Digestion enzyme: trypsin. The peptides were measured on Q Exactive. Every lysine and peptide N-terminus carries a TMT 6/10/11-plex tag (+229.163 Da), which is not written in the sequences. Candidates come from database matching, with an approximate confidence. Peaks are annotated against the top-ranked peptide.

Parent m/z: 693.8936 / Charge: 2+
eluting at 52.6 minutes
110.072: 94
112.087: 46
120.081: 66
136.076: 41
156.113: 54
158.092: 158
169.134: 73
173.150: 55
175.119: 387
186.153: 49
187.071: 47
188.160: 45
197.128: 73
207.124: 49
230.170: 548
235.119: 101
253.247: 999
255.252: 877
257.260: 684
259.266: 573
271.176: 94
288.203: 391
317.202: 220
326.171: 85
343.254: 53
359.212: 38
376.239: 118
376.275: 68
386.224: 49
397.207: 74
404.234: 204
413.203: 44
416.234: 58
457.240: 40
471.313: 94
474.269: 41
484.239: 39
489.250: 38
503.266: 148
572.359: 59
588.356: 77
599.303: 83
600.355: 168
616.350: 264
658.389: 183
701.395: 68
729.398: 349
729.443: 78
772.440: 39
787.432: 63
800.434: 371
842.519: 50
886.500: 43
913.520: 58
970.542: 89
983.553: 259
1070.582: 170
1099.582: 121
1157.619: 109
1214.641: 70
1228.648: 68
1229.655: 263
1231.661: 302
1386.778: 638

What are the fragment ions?
175.119 = y1, 288.203 = y2, 474.269 = y4, 658.389 = y6, 787.432 = y7, 886.500 = y8, 983.553 = y9, 1070.582 = y10, 317.202 = b1, 404.234 = b2, 600.355 = b4, 729.398 = b5, 800.434 = b6, 913.520 = b7, 970.542 = b8, 1099.582 = b9, 158.092 = y1-NH3, 271.176 = y2-NH3, 457.240 = y4-NH3, 386.224 = b2-H2O, 376.239 = a2, 572.359 = a4, 772.440 = a6, 1386.778 = precursor, 326.171 = int. PVE, 397.207 = int. PVEA, 413.203 = int. SPVE, 112.087 = Imm-R-NH3, 230.170 = intact tag

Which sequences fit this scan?
* SSPVEALGELR: 99%

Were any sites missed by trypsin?
None present.

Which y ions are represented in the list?
y1, y2, y4, y6, y7, y8, y9 and y10.